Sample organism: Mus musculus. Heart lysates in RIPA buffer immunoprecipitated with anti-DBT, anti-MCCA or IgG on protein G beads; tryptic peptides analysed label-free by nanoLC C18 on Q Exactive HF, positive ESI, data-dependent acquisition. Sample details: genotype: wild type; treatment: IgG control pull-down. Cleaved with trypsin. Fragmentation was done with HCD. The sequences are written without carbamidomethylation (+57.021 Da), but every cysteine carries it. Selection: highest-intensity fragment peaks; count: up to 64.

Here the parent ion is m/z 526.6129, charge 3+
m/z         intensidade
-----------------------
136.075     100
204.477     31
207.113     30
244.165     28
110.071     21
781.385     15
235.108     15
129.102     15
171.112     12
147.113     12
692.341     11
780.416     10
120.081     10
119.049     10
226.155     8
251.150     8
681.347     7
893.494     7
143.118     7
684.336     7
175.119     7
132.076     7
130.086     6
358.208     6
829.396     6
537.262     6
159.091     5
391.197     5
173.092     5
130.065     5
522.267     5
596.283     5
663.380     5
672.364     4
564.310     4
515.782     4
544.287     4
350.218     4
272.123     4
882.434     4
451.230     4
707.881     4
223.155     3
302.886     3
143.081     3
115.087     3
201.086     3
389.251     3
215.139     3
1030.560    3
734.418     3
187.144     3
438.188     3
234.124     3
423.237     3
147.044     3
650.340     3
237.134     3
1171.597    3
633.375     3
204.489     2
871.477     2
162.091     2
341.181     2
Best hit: YAAELHLVHWNPK
Confidence: secure
Modifications: none
Molecular formula: C75H108N20O18
Precursor error: +1.2 ppm
Protein's organism: Mus musculus
Stretches of unproven order: A3-L5
Peak identities: 147.113 -> y1+ +K; 244.165 -> y2+ +P; 358.208 -> y3+ +N; 544.287 -> y4+ +W; 681.347 -> y5+ +H; 780.416 -> y6+ +V; 893.494 -> y7+ +L; 1030.560 -> y8+ +H; 515.782 -> y8++; 672.364 -> y11++ +AEL; 707.881 -> y12++ +A; 235.108 -> b2+ +YA; 129.102 -> y1-H2O+; 130.086 -> y1-NH3+; 226.155 -> y2-H2O+; 207.113 -> a2+; 115.087 -> int. AA-CO; 143.081 -> int. AA; 173.092 -> int. AE-CO; 201.086 -> int. AE; 223.155 -> int. LH-CO; 237.134 -> int. VH; 251.150 -> int. LH; 272.123 -> int. AAE; 350.218 -> int. HLV; 438.188 -> int. HWN; 451.230 -> int. AELH; 110.071 -> immonium H; 136.075 -> immonium Y; 159.091 -> immonium W